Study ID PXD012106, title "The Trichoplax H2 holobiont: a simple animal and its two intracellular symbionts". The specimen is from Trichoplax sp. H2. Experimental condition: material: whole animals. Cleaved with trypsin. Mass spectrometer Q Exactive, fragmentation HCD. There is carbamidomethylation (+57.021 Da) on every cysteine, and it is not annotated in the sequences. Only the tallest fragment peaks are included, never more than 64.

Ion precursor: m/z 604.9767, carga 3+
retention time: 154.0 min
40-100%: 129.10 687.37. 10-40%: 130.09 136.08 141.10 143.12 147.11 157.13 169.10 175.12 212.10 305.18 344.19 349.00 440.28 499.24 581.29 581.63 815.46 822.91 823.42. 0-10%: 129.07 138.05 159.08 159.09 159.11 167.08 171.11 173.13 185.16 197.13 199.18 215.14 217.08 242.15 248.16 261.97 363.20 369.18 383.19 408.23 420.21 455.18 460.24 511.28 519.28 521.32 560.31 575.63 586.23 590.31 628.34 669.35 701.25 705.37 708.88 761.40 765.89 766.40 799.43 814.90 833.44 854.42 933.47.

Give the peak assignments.
y1-H2O = 129.10, y1-NH3 = 130.09, a2 = 141.10, y1 = 147.11, b2 = 169.10, y2 = 248.16, y3 = 305.18, y7²⁺ = 344.19, internal-PAVD = 383.19, y8²⁺ = 408.23, y4 = 420.21, internal-PNNE = 455.18, y5 = 519.28, y10²⁺ = 521.32, y16³⁺ = 581.29, internal-PNNEM = 586.23, y6 = 590.31, y7-H2O = 669.35, y7 = 687.37, internal-PNNEMD = 701.25, y13²⁺ = 708.88, y14²⁺ = 765.89, y14²⁺+i = 766.40, y8 = 815.46, y15²⁺ = 822.91

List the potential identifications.
APNNEMDLIKPAVDGTK
Certainty: confident